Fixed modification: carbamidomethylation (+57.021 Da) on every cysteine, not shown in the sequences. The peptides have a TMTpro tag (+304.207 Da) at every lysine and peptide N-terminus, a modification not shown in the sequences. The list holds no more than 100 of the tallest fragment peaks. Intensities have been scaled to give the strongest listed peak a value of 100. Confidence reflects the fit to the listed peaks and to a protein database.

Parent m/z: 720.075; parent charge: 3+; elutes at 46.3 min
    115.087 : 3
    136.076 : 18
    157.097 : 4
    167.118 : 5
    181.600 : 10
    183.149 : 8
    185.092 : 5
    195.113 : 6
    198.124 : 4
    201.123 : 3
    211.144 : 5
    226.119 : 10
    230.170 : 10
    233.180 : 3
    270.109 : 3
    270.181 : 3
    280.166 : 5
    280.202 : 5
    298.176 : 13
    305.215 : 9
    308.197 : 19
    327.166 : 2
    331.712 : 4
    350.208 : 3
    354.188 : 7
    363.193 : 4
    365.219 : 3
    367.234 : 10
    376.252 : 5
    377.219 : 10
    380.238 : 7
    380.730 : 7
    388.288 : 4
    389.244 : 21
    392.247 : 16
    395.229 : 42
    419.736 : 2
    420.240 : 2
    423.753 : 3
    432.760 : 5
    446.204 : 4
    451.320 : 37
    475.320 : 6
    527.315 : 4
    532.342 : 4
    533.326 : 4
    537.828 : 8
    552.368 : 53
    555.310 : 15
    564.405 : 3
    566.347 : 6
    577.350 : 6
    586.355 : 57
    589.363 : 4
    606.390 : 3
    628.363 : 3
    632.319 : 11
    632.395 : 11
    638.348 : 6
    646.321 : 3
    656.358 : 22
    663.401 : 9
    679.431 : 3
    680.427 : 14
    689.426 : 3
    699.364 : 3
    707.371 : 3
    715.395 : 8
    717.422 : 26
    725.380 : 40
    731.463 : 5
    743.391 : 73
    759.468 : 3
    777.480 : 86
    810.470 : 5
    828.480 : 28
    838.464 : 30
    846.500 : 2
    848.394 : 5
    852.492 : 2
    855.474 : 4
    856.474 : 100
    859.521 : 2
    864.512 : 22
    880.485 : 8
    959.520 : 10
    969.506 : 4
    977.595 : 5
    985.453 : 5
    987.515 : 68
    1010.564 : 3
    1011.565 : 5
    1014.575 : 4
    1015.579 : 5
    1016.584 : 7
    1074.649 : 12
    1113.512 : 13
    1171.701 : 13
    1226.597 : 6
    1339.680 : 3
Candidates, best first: {"SYTSLMPPLSPQTK": 0.99}
Mods: only the fixed ones
Elemental formula: C85[13C]14H162N18[15N]4O28S
Monoisotopic mass: 2157.2001 Da
Share of listed intensity explained: 78%
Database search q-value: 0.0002
From protein: Ras association (RalGDS/AF-6) and pleckstrin homology domains 1 (Raph1, F2Z3U3)
Protein positions: 602-615
Organism: Mus musculus
Order taken from the database: none
Annotation: 451.320: y1; 552.368: y2; 680.427: y3; 777.480: y4; 389.244: y4^2; 864.512: y5; 432.760: y5^2; 977.595: y6; 1074.649: y7; 537.828: y7^2; 1171.701: y8; 586.355: y8^2; 392.247: b1; 555.310: b2; 656.358: b3; 743.391: b4; 856.474: b5; 987.515: b6; 663.401: y3-NH3; 331.712: y3-H2O^2; 759.468: y4-H2O; 380.238: y4-H2O^2; 380.730: y4-NH3^2; 846.500: y5-H2O; 423.753: y5-H2O^2; 577.350: y8-H2O^2; 638.348: b3-H2O; 725.380: b4-H2O; 838.464: b5-H2O; 969.506: b6-H2O; 527.315: a2; 628.363: a3; 715.395: a4; 828.480: a5; 959.520: a6; 157.097: int(SP-CO); 167.118: int(PP-CO); 183.149: int(PL-CO); 185.092: int(SP); 195.113: int(PP); 198.124: int(PQ-CO); 201.123: int(SL); 211.144: int(PL); 226.119: int(PQ); 280.166: int(PLS-H2O); 298.176: int(PLS); 308.197: int(PPL); 327.166: int(PQT); 395.229: int(PPLS); 136.076: immonium Y; 305.215: tag ion

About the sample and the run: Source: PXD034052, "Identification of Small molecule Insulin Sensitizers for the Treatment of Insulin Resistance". Source organism: Mus musculus. The sample: multiplex: pooled TMTpro-16plex channels of mixed experimental conditions. Digestion of the proteins employed trypsin. Precursors were fragmented using HCD; instrument: Orbitrap Eclipse.